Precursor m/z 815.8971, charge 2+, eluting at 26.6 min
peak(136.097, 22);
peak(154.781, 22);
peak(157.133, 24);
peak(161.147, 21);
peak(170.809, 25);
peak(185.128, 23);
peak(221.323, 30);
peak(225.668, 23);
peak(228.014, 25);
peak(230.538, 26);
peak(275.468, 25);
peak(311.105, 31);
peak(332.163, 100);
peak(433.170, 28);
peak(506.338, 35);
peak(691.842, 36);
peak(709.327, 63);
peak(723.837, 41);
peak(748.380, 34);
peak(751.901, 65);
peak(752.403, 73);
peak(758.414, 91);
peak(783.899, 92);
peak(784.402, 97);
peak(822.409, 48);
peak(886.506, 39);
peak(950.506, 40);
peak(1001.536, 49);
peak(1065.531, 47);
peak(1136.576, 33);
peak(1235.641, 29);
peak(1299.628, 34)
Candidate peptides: {"AIM(ox)YADKITASM(ox)QR": "99%"}
Precursor error: -3.6 ppm | Share of listed intensity explained: 65% | Bond coverage: 7 of 13 | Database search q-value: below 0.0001 | Source protein: UvrABC system protein B (uvrB, A5FHX1) | Order not fixed by the main ion series: A1-I2, T9-R14
Peaks accounted for: 332.163 = b3 | 784.402 = precursor-CH4SO²⁺ 13C | 783.899 = precursor-CH4SO²⁺ | 758.414 = y7-CH4SO | 709.327 = y6 | 1001.536 = y9-CH4SO | 822.409 = y7 | 1065.531 = y9 | 723.837 = y12²⁺ | 950.506 = y8 | 886.506 = y8-CH4SO | 691.842 = y12-CH4SO²⁺ | 1299.628 = y11 | 1136.576 = y10 | 1235.641 = y11-CH4SO | 157.133 = a2 | 185.128 = b2

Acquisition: The material is from Flavobacterium johnsoniae UW101. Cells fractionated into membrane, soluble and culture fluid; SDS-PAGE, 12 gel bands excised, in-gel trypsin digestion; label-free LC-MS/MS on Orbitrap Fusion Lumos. Recorded for this sample: strain: UW101; extract: SDS-PAGE gel bands, trypsin digest. Digest: trypsin. Note that the instrument was Orbitrap Fusion Lumos.